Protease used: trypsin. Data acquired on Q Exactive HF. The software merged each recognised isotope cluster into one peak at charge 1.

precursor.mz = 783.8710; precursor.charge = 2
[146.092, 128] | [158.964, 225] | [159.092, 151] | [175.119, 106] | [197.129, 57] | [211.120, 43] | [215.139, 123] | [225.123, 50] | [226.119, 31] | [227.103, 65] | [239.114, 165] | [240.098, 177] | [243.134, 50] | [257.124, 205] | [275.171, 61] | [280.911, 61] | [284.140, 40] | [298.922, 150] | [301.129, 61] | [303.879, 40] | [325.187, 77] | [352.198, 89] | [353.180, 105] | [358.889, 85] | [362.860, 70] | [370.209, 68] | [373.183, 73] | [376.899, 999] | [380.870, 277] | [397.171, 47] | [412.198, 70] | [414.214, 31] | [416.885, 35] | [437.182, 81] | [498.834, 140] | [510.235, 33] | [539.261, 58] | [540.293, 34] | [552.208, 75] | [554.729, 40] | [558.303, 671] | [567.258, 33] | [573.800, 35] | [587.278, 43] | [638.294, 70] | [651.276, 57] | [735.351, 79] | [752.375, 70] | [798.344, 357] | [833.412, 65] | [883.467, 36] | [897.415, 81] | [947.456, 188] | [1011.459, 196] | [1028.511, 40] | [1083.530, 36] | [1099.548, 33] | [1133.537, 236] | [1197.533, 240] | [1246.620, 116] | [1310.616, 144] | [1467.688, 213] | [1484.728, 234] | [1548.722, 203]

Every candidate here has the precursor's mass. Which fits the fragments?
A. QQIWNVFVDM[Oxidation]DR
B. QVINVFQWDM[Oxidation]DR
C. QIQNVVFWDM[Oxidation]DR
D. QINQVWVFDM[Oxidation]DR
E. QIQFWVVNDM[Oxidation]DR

The answer is A, QQIWNVFVDM[Oxidation]DR. b and y ions matched to peaks: 11 for A, 3 for B, 5 for C, 4 for D and 5 for E.

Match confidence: secure, 99%
Ions assigned: 175.12: y1+, 437.18: y3+, 552.21: y4+, 651.28: y5+, 798.34: y6+, 897.42: y7+, 1011.46: y8+, 1197.53: y9+, 1310.62: y10+, 257.12: b2+, 370.21: b3+, 373.18: y3-CH4SO+, 587.28: y5-CH4SO+, 833.41: y7-CH4SO+, 947.46: y8-CH4SO+, 1133.54: y9-CH4SO+, 1246.62: y10-CH4SO+, 239.11: b2-H2O+, 240.10: b2-NH3+, 352.20: b3-H2O+, 353.18: b3-NH3+, 539.26: b4-NH3+, 752.38: b6-NH3+, 414.21: int IWN, 159.09: imm(W)